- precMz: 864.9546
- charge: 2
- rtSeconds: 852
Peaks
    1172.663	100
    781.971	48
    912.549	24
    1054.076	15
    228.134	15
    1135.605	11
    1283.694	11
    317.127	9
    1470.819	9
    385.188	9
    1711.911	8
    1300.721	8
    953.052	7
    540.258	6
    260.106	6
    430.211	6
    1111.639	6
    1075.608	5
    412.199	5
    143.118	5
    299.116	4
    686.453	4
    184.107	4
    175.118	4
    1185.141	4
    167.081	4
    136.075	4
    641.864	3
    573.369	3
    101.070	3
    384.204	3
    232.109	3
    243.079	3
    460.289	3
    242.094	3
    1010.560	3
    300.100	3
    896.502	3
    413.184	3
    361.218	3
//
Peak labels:
101.070: imm. Q
136.075: imm. Y
175.118: y(1)
361.218: y(3)
460.289: y(4)
573.369: y(5)
641.864: y(11)-H2O²⁺
686.453: y(6)
912.549: y(8)
1075.608: y(9)
1172.663: y(10)
1283.694: y(11)-NH3
1300.721: y(11)
1470.819: y(13)
Top candidate: (pyro)-QM(ox)GLQPYPEILVVSR 99%
PTMs: cyclisation to pyroglutamate on the N-terminus and oxidation on M2
Elemental formula: C78H125N19O23S
Theoretical neutral mass: 1727.8916 Da
Precursor error: +1.7 ppm
Share of listed intensity explained: 49%
Backbone bonds with an ion: 10 of 14
Neutral mass: 1727.895 Da
Order not shown by the fragments: Q1-M2, G3-L4, P8-E9, V13-S14

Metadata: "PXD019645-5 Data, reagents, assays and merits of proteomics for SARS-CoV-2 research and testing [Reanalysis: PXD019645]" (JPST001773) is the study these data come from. Protein cleavage by trypsin. Instrument of acquisition: Orbitrap Fusion Lumos.